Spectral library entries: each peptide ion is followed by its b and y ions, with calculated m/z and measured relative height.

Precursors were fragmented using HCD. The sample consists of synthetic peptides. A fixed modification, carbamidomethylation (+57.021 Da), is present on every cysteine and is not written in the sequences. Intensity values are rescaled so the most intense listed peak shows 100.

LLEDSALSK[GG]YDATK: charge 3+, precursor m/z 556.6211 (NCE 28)
(147.113 22%) = y1
(227.175 49%) = b2
(248.160 11%) = y2
(319.198 12%) = y3
(420.217 8%) = y6^2
(434.225 21%) = y4
(463.733 18%) = y7^2
(471.245 7%) = b4
(520.275 15%) = y8^2
(597.288 52%) = y5
(599.309 17%) = y10^2
(629.314 23%) = b6
(656.823 24%) = y11^2
(721.344 100%) = y12^2
(742.398 8%) = b7
(777.886 65%) = y13^2
(839.426 28%) = y6
(926.458 83%) = y7
(1039.542 27%) = y8
(1110.579 10%) = y9
(1197.611 9%) = y10
(1312.638 7%) = y11

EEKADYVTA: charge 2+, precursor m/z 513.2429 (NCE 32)
(191.103 100%) = y2
(259.092 2%) = b2
(290.171 1%) = y3
(387.187 2%) = b3
(458.225 3%) = b4
(573.251 6%) = b5
(736.315 19%) = b6
(835.383 20%) = b7

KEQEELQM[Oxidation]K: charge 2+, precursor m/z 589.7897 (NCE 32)
(147.113 100%) = y1
(258.145 25%) = b2
(294.148 50%) = y2
(535.291 33%) = y4
(644.289 33%) = b5
(757.373 25%) = b6
(885.431 38%) = b7
(921.435 50%) = y7
(1050.477 33%) = y8

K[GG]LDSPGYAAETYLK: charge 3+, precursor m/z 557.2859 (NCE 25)
(147.113 7%) = y1
(260.197 5%) = y2
(327.179 2%) = y5^2
(328.174 3%) = b5^2
(356.229 5%) = b2
(356.685 6%) = b6^2
(362.697 8%) = y6^2
(398.216 12%) = y7^2
(423.260 6%) = y3
(438.217 19%) = b7^2
(471.256 4%) = b3
(473.735 27%) = b8^2
(479.748 9%) = y8^2
(509.254 5%) = b9^2
(524.308 21%) = y4
(556.785 17%) = y10^2
(558.288 18%) = b4
(573.775 1%) = b10^2
(653.350 49%) = y5
(655.341 2%) = b5
(712.362 99%) = b6
(714.356 3%) = y13^2
(724.388 100%) = y6
(795.425 76%) = y7
(875.426 44%) = b7
(946.463 14%) = b8
(958.488 9%) = y8
(1015.509 10%) = y9
(1017.500 3%) = b9